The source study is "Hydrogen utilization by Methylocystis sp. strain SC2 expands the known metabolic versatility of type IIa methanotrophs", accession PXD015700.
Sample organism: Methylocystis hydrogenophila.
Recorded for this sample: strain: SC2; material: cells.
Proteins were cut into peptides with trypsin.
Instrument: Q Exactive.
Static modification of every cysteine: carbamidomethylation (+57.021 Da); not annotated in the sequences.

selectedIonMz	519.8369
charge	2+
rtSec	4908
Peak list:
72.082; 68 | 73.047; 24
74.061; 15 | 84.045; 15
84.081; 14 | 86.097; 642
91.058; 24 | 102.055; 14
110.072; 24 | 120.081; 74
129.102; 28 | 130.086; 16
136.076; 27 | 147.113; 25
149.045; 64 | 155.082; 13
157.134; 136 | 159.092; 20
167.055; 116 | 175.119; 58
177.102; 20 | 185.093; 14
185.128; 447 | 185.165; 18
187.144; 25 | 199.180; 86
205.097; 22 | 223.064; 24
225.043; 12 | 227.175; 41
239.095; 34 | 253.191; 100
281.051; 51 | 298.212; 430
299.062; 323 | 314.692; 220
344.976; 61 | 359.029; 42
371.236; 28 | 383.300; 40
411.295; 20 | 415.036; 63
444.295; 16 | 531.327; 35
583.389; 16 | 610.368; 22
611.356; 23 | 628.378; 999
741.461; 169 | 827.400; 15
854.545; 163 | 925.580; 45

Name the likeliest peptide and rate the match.
LALLPSGIVR (0.90); alternatively ALLLDRLPK (0.05)
More than one peptide fits the precursor and some of the fragments.

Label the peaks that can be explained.
y1+ 175.119, y4+ 444.295, y5+ 531.327, y6+ 628.378, y6++ 314.692, y7+ 741.461, y7++ 371.236, y8+ 854.545, y9+ 925.580, b2+ 185.128, b3+ 298.212, b4+ 411.295, y6-H2O+ 610.368, y6-NH3+ 611.356, a2+ 157.134, a4+ 383.300, PS internal 185.093, LL-CO internal 199.180, LL internal 227.175, imm. V 72.082, imm. L/I 86.097

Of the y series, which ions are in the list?
y1, y4, y5, y6, y7, y8 and y9.